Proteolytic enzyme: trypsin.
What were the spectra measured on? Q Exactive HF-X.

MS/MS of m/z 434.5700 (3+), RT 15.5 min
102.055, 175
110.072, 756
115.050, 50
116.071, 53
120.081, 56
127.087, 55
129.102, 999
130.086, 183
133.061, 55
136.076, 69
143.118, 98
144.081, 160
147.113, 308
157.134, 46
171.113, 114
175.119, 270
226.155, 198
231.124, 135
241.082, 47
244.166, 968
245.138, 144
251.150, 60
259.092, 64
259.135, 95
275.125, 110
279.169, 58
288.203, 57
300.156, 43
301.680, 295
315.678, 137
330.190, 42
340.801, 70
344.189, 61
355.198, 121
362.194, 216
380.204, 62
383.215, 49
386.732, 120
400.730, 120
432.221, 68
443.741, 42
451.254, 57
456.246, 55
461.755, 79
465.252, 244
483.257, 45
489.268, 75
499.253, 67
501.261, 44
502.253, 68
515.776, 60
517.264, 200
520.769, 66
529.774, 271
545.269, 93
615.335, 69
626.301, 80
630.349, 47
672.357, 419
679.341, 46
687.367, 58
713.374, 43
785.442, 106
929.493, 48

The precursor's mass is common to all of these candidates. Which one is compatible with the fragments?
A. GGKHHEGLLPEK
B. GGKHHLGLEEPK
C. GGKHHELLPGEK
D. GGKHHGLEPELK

B, sequence GGKHHLGLEEPK. The b and y ions that match come to 9 for A, 19 for B, 7 for C and 10 for D.

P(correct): 99%
Explained peaks:
m/z 147.113: y1
m/z 244.166: y2
m/z 502.253: y4
m/z 615.335: y5
m/z 672.357: y6
m/z 785.442: y7
m/z 461.755: y8++
m/z 115.050: b2
m/z 380.204: b4
m/z 517.264: b5
m/z 259.135: b5++
m/z 630.349: b6
m/z 315.678: b6++
m/z 687.367: b7
m/z 344.189: b7++
m/z 400.730: b8++
m/z 929.493: b9
m/z 465.252: b9++
m/z 529.774: b10++
m/z 129.102: y1-H2O
m/z 130.086: y1-NH3
m/z 226.155: y2-H2O
m/z 355.198: y3-H2O
m/z 362.194: b4-H2O
m/z 499.253: b5-H2O
m/z 456.246: b9-H2O++
m/z 520.769: b10-H2O++
m/z 489.268: a5
m/z 143.118: internal LG-CO
m/z 171.113: internal LG
m/z 241.082: internal EE-H2O
m/z 251.150: internal HL
m/z 259.092: internal EE
m/z 275.125: internal HH
m/z 300.156: internal GLE
m/z 102.055: E immonium
m/z 110.072: H immonium